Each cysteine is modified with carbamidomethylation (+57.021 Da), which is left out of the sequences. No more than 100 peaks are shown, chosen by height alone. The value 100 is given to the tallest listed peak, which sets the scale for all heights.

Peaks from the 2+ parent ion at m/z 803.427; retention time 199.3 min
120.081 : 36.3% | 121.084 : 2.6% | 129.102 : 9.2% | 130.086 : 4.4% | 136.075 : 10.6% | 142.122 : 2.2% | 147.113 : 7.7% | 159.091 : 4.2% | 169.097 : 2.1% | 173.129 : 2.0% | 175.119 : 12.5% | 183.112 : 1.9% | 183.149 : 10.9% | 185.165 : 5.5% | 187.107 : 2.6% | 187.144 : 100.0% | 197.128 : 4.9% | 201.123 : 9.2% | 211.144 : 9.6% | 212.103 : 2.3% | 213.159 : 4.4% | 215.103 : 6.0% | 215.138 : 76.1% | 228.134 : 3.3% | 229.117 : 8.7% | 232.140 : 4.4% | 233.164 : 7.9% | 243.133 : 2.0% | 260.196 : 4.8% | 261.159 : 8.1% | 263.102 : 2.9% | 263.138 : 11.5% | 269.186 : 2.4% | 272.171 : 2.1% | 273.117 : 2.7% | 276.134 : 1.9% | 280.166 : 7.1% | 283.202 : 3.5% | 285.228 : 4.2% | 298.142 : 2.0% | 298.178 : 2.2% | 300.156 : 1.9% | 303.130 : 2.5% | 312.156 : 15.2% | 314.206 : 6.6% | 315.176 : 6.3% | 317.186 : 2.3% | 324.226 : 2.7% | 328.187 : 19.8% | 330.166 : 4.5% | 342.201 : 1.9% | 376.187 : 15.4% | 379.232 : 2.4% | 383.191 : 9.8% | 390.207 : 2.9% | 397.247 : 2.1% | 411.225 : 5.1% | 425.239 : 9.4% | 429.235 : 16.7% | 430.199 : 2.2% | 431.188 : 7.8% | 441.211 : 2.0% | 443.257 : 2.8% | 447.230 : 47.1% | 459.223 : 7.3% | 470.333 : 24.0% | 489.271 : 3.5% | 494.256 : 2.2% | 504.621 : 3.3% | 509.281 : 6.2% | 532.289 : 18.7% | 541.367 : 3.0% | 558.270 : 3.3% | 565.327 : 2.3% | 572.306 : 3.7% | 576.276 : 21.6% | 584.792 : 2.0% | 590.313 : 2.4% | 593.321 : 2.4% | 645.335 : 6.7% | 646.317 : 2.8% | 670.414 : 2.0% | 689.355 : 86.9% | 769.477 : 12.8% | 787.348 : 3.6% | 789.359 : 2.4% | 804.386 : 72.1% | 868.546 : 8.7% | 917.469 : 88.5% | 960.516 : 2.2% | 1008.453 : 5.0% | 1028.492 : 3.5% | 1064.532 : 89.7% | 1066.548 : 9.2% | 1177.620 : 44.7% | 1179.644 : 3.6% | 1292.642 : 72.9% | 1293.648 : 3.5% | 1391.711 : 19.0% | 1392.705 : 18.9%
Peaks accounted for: 120.081 is immonium F, 121.084 is immonium F iso1, 175.119 is y1, 185.165 is int. LV-CO, 187.107 is int. VD-CO, 187.144 is a2, 197.128 is b2-H2O, 201.123 is int. DL-CO, 213.159 is int. LV, 215.103 is int. VD, 215.138 is b2, 229.117 is int. DL, 232.140 is y2, 233.164 is int. LF-CO, 243.133 is int. LE, 261.159 is int. LF, 273.117 is int. GGTG, 300.156 is int. LEG, 314.206 is b3, 315.176 is y3-H2O, 328.187 is int. LVD, 342.201 is int. LDL, 376.187 is int. DLF, 390.207 is y4, 411.225 is b4-H2O, 429.235 is b4, 430.199 is y5-NH3, 447.230 is y5, 489.271 is int. DLFL, 576.276 is y6, 689.355 is y7, 787.348 is y8-NH3, 917.469 is y9, 1064.532 is y10, 1177.620 is y11, 1292.642 is y12, 1293.648 is y12 iso1, 1391.711 is y13, 1392.705 is y13 iso1
Peptide: TLVDLFLDLEGGTGR
Match probability: 0.99
PTMs: none
Formula: C71H116N18O24
Intensity explained: 69%
Bonds covered: 11 of 14
Organism: Schistosoma mansoni
Precursor neutral mass: 1604.839 Da

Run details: Taxonomy: Schistosoma mansoni. The sample: material: male head; time: adult, 45 days after mouse infection; sex: male. Peptides were generated by digestion with trypsin.